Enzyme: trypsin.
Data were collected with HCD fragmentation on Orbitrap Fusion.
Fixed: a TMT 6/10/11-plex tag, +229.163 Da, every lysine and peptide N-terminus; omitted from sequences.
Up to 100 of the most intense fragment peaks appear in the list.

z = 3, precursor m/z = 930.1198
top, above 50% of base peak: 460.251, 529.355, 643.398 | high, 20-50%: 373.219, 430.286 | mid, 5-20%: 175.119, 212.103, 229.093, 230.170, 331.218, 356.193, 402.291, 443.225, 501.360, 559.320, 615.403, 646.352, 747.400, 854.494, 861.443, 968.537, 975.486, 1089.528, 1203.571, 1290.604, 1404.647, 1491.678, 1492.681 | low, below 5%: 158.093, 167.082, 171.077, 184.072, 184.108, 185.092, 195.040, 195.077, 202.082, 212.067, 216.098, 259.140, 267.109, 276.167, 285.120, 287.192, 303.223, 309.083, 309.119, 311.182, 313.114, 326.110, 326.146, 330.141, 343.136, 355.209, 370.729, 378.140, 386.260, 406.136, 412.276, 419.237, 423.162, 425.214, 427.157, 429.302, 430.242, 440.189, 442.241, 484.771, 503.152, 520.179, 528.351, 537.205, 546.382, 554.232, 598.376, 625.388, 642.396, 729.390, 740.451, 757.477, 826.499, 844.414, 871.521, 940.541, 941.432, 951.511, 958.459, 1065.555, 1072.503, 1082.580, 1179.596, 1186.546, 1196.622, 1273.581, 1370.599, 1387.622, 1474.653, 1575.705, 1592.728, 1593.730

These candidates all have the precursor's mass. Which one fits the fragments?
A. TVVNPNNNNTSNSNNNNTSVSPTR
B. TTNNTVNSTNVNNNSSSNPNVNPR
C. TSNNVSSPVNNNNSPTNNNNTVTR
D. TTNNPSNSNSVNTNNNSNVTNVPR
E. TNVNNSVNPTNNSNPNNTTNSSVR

It is A, TVVNPNNNNTSNSNNNNTSVSPTR. Matched b and y ions by option: 24 for A, 2 for B, 3 for C, 2 for D and 6 for E.

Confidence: 99%
Peak identities: y1-17 (158.093), SP-18 internal (167.082), y1 (175.119), SN-18 internal (184.072), NP-28 internal (184.108), SP internal (185.092), SN internal (202.082), NP internal (212.103), NT internal (216.098), NN internal (229.093), cleaved tag (230.170), y2-17 (259.140), y2 (276.167), a1 (303.223), NPN internal (326.146), NNT internal (330.141), b1 (331.218), NNN internal (343.136), y3-18 (355.209), y3-17 (356.193), y3 (373.219), a2 (402.291), b2-18 (412.276), VNPN internal (425.214), b2 (430.286), NPNN internal (440.189), y4-18 (442.241), y4-17 (443.225), y4 (460.251), a3 (501.360), b3 (529.355), PNNNN internal (554.232), y5 (559.320), a4 (615.403), b4-18 (625.388), b4 (643.398), y6 (646.352), y7-18 (729.390), b5 (740.451), y7 (747.400), a6 (826.499), y8-17 (844.414), b6 (854.494), y8 (861.443), a7 (940.541), b7-17 (951.511), y9-17 (958.459), b7 (968.537), y9 (975.486), b8-17 (1065.555), y10-17 (1072.503), b8 (1082.580), y10 (1089.528), b9-17 (1179.596), y11-17 (1186.546), b9 (1196.622), y11 (1203.571), y12-17 (1273.581), y12 (1290.604), y13-17 (1387.622), y13 (1404.647), y14-17 (1474.653), y14 (1491.678), y14 iso1 (1492.681), y15-17 (1575.705), y15 (1592.728), y15 iso1 (1593.730)